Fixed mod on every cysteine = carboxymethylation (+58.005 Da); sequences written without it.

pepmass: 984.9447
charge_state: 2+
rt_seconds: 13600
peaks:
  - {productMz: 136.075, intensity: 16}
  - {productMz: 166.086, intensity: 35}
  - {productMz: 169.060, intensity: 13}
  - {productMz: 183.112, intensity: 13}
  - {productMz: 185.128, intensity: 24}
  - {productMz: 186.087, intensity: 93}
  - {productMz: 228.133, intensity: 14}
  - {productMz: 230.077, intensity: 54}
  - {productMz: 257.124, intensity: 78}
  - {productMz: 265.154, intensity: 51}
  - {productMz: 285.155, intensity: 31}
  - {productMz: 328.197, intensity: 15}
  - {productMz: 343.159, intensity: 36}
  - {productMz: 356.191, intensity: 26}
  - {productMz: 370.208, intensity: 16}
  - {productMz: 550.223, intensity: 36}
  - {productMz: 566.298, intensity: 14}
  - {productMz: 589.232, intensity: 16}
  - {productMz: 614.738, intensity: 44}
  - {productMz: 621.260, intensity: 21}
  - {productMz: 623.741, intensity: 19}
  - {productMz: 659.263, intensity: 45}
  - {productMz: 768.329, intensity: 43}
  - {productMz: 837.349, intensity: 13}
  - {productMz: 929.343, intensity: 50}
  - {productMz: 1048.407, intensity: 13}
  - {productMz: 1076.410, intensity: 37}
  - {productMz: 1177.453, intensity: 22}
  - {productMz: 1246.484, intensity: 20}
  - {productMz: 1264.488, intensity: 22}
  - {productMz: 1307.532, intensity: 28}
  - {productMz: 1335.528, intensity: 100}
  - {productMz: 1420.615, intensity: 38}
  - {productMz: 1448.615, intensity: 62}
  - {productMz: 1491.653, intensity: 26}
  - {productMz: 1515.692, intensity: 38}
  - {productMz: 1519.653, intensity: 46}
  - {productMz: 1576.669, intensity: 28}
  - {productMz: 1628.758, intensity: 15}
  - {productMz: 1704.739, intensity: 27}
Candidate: DRYDAFCFTSALAGQVF (confidence 0.99)
Modifications: only the fixed ones
Monoisotopic mass: 1967.8724 Da
Error: +1.3 ppm
Bonds covered: 13 of 16
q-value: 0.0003
Precursor neutral mass: 1967.875 Da
Peptide ends: one end was not made by the enzyme
Peak annotations: 166.086 y(1); 265.154 y(2); 550.223 b(4); 621.260 b(5); 768.329 b(6); 929.343 b(7); 1076.410 b(8); 1177.453 b(9); 589.232 b(9)++; 1264.488 b(10); 1335.528 b(11); 1448.615 b(12); 1519.653 b(13); 1576.669 b(14); 1704.739 b(15); 1246.484 b(10)-H2O; 623.741 b(10)-H2O++; 659.263 b(11)-H2O++; 1307.532 a(11); 1420.615 a(12); 1491.653 a(13); 185.128 int AL; 186.087 int GQ; 228.133 int QV; 257.124 int AGQ; 285.155 int GQV; 356.191 int AGQV; 370.208 int LAGQ; 136.075 imm(Y)

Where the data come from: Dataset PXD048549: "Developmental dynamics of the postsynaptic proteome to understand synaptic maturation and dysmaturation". Species in the dataset: Callithrix jacchus and Mus musculus. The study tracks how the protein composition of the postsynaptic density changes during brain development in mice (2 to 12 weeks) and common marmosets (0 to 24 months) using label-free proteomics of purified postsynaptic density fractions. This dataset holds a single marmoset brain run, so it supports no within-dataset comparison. Sample details: health: normal; time: adult; extract: postsynaptic density fraction. Digestion protease: trypsin. The mass spectrometer used was Q Exactive HF-X, with HCD as the fragmentation method.